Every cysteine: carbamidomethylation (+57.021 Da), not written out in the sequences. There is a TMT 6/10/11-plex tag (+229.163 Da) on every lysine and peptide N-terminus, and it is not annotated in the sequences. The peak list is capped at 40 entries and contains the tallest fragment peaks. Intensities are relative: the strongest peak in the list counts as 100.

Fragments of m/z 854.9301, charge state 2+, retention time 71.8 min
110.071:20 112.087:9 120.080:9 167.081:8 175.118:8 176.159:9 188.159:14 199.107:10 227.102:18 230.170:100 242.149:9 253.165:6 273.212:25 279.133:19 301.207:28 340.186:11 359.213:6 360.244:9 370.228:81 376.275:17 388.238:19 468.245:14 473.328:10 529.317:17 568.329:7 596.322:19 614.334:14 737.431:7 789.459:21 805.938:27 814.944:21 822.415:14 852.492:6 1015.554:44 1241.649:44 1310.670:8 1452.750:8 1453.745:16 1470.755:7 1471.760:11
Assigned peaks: 112.087: Imm-R-NH3, 199.107: int. PE-CO, 227.102: int. PE, 230.170: intact tag, 242.149: int. LQ, 273.212: a1, 279.133: y2, 301.207: b1, 340.186: int. PEL, 370.228: b2-H3PO4, 468.245: int. PELQ, 596.322: b4-H3PO4, 737.431: int. PELQLR, 789.459: y6, 805.938: prec-H3PO4(2+), 822.415: b6-H3PO4, 1015.554: y8, 1241.649: y10, 1310.670: y11-H3PO4
Sequence: AS[Phospho]PEPELQLRPY, fairly high
Modified residues: phosphorylation on S2 | Formula: C71[13C]4H119N17[15N]O25P | Theoretical neutral mass: 1707.8436 Da | Precursor error: +1.2 ppm | Matched intensity: 68% | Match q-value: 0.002 | Protein: Interferon-induced helicase C domain-containing protein 1 (IFIH1, Q9BYX4) | Position in protein: 300-311 | Precursor neutral mass: 1707.846 Da

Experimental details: The sample material stems from Homo sapiens. Proteolysis was carried out with trypsin. MS/MS acquired on Q Exactive.